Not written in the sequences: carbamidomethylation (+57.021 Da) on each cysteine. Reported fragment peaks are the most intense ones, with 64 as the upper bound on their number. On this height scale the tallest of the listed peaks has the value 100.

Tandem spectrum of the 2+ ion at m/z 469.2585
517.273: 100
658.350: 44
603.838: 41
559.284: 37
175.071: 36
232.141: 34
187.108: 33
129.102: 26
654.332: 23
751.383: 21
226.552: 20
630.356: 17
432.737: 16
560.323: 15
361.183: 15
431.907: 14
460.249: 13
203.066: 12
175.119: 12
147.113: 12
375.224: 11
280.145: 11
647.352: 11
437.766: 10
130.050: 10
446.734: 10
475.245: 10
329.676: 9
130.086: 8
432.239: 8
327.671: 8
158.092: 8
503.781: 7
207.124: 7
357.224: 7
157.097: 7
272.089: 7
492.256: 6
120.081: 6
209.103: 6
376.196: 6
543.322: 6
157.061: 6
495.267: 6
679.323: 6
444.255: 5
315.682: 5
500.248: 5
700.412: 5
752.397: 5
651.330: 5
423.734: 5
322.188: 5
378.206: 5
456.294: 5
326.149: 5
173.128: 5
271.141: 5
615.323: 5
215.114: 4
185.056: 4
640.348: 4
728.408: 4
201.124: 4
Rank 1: no peptide assigned
Precursor neutral mass: 936.502 Da

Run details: Taxon: Fervidobacterium pennivorans DSM 9078. Proteins were cut into peptides with trypsin. Which instrument? Orbitrap Exploris 480.